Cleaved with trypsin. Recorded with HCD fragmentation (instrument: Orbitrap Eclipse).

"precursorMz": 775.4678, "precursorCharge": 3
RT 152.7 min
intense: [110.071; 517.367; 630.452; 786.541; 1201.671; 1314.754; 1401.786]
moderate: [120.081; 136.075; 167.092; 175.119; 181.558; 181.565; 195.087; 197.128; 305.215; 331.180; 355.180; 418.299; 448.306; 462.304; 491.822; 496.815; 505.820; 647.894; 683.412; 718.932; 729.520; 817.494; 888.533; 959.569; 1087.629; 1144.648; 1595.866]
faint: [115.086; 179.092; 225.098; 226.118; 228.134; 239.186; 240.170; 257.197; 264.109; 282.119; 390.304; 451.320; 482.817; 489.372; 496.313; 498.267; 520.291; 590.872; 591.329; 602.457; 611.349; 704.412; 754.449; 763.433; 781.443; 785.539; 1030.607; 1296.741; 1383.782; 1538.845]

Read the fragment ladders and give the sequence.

With a charge of 3+, the precursor at m/z 775.4678 amounts to 2323.382 Da as a neutral molecule.

y fragments, read from the C-terminus, starting with one water and one proton (19.018):
y1 175.119: +156.101 = R
y? 520.291: +345.172 = a gap, not read here
y? 591.329: +71.038 = A
y? 704.412: +113.083 = L/I
y? 817.494: +113.082 = L/I
y? 888.533: +71.039 = A
y? 959.569: +71.036 = A
y? 1030.607: +71.038 = A
y? 1087.629: +57.022 = G
y? 1144.648: +57.019 = G
y? 1201.671: +57.023 = G
y? 1314.754: +113.083 = L/I
y? 1401.786: +87.032 = S
y? 1538.845: +137.059 = H
y? 1595.866: +57.021 = G
From the last y ion to the whole peptide (MH+): 728.52 = a gap, not read here

b fragments, read from the N-terminus, starting with one proton (1.007):
b1 418.299: +417.292 = L/I with the terminal +304.21
b2 517.367: +99.068 = V
b3 630.452: +113.085 = L/I
b4 729.520: +99.068 = V
b5 786.541: +57.021 = G

Putting the steps together: (tmtpro)-LVLVGHSLGGGAAALLA[345.172]R. This is not a full sequence. Read L as L or I.

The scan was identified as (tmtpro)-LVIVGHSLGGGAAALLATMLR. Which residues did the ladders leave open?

The gap of 345.172 is TML, calculated 345.172.
Peptide mass: 2323.373 Da (calculated).

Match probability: 0.99
Fragment annotation:
1201.671,y13
786.541,b5
110.071,imm(H)
517.367,b2
630.452,b3
1401.786,y15
1314.754,y14
418.299,b1
729.520,b4
496.815,b7-H2O(2+)
1144.648,y12
505.820,b7(2+)
175.119,y1
462.304,b6(2+)
888.533,y8
959.569,y9
167.092,int. GH-CO
1087.629,y11
718.932,b13(2+)
1595.866,y17
195.087,int. GH
305.215,tag ion
817.494,y7
683.412,b12(2+)
647.894,b11(2+)
390.304,a1
591.329,y5
704.412,y6
1030.607,y10
264.109,int. GHS-H2O
520.291,y4
489.372,a2
754.449,b14(2+)
225.098,int. HS
282.119,int. GHS
1383.782,y15-H2O
602.457,a3
1296.741,y14-H2O
590.872,b9(2+)
228.134,int. LGG
1538.845,y16